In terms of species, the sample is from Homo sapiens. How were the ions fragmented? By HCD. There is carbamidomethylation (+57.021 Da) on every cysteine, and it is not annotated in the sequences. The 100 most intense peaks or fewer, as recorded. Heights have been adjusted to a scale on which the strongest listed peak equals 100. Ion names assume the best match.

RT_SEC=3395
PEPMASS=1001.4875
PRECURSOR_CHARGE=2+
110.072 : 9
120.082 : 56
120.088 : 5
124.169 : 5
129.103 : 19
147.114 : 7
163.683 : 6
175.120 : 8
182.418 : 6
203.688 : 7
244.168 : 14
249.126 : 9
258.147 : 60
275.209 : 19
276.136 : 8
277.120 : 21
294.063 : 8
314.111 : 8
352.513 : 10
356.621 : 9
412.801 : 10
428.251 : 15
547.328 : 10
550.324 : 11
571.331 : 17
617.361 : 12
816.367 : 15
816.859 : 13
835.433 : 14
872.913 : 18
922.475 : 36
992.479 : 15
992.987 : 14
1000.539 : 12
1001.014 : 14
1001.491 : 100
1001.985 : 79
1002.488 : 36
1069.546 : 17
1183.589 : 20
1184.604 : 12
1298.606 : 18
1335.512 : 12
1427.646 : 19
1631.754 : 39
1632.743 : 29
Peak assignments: 147.11 -> y1, 275.21 -> y2, 617.36 -> y5, 835.43 -> y7, 922.48 -> y8, 1069.55 -> y9, 1183.59 -> y10, 1298.61 -> y11, 1427.65 -> y12, 1631.75 -> y14, 816.37 -> y14++, 872.91 -> y15++, 258.15 -> b3, 428.25 -> b5, 129.10 -> y1-H2O, 992.48 -> parent-H2O++, 1001.49 -> parent++, 249.13 -> FE-CO internal, 277.12 -> FE internal, 120.08 -> imm(F), 992.99 -> parent-H2O++ iso1, 1001.99 -> parent++ iso1, 1002.49 -> parent++ iso2
Possible sequences:
1. SGLLGFEDNFSSMNLDKK (99%)
Modifications: none
Molecular formula: C87H136N22O30S
Precursor mass error: +4.5 ppm
Cleavages seen: 12 of 17
Protein: Inositol polyphosphate 5-phosphatase OCRL (OCRL, Q01968)
Protein positions: 146-163
Organism: Homo sapiens
Precursor neutral mass: 2000.960 Da
Order not fixed by the main ion series: S1-L3, S12-M13, N14-D16